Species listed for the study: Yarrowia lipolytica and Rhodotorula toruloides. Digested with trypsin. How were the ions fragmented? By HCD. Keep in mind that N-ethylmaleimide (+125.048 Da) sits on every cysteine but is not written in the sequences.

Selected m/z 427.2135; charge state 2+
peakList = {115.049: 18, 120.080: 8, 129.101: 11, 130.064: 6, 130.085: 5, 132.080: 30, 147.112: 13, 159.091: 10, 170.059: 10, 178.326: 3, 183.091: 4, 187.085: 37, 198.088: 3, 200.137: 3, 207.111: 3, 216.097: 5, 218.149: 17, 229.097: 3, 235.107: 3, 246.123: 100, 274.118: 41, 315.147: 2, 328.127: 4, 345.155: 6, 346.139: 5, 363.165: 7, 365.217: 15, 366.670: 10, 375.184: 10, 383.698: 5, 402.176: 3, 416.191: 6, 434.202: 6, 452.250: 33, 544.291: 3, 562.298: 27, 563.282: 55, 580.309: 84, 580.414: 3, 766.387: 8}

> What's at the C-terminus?
K, that is, lysine.

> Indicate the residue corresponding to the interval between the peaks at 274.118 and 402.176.
The two peaks differ by 128.058; this matches glutamine (Q), residue mass 128.059.

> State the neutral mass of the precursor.
It comes to 852.412 Da, via (m/z − 1.00728) × 2.

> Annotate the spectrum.
147.112 y1 +K
218.149 y2 +A
365.217 y3 +F
452.250 y4 +S
580.309 y5 +Q
766.387 y6 +W
383.698 y6^2
274.118 b2 +SW
402.176 b3 +Q
129.101 y1-18
130.085 y1-17
200.137 y2-18
562.298 y5-18
563.282 y5-17
375.184 y6-17^2
246.123 a2
198.088 int. QS-18
207.111 int. SF-28
216.097 int. QS
235.107 int. SF
315.147 int. WQ
345.155 int. QSF-18
363.165 int. QSF
434.202 int. QSFA
120.080 Imm-F
159.091 Imm-W

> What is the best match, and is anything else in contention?
SWQSFAK (near certain)

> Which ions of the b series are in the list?
b2 and b3.

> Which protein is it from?
BY PROTMAP: gi|342319356|gb|EGU11305.1| polyketide synthase [Rhodotorula glutinis ATCC 204091] (FGENESH: predicted gene_1.270, A0A0K3C4A0, Rhodotorula toruloides), residues 409 to 415; the same sequence is also encoded elsewhere (other genes: 3).